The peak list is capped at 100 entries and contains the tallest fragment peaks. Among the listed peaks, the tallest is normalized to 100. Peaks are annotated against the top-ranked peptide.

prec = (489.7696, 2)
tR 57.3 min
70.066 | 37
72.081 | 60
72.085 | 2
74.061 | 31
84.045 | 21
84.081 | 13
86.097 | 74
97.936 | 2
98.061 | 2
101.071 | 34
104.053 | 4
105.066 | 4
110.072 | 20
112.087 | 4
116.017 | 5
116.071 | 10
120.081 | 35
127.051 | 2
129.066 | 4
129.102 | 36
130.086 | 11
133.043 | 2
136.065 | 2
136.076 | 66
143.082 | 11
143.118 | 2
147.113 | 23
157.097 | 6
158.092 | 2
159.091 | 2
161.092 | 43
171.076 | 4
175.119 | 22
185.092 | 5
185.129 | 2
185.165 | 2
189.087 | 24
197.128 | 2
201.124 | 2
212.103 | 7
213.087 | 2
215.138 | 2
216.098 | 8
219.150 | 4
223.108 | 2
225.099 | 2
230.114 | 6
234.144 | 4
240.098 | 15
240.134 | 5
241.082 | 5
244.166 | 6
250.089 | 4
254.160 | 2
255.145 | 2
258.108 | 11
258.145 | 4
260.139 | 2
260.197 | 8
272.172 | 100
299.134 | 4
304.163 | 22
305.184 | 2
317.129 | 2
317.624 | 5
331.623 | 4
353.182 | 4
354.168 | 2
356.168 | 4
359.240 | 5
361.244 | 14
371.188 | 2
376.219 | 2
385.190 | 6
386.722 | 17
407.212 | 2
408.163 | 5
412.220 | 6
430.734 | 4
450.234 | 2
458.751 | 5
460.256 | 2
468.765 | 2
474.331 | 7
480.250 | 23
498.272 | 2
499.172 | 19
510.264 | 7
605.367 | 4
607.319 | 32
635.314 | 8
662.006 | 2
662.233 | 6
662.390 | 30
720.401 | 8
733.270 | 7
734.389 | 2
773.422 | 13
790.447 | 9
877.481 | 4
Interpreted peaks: y1 +K 147.113 | y2 +L 260.197 | y3 +T 361.244 | y4 +L 474.331 | y5 +M 605.367 | y6 +G 662.390 | y7 +Q 790.447 | y8 +S 877.481 | b2 +TS 189.087 | y1-H2O 129.102 | y1-NH3 130.086 | y7-NH3 773.422 | y7-H2O^2 386.722 | y8-NH3^2 430.734 | b2-H2O 171.076 | b3-H2O 299.134 | a1 74.061 | a2 161.092 | int(QGM) 317.129 | immonium Q-NH3 84.045 | immonium K-NH3 84.081 | immonium L/I 86.097 | immonium Q 101.071 | immonium M 104.053
Sequence: TSQGMLTLK (near certain)
PTMs: none | Molecular formula: C41H75N11O14S | Calculated mass: 977.5216 Da | Error: +3.1 ppm | Backbone bonds with an ion: 8 of 8 | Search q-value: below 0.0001 | Protein: Eukaryotic translation initiation factor 3 subunit H (v1g168210, A7SA47) | Residues: 137-145 | Observed mass: 977.525 Da

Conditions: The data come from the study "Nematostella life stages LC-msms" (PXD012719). The sample was sourced from Nematostella vectensis. The study compares proteomes, especially toxin abundances, across life stages of the sea anemone Nematostella vectensis. Unfertilized eggs (4 replicates) were re-run separately from other stages to avoid carry-over of abundant adult toxins, and one adult female sample was re-run for comparability with the earlier dataset. Digested with trypsin. Which instrument and fragmentation? Q Exactive and HCD.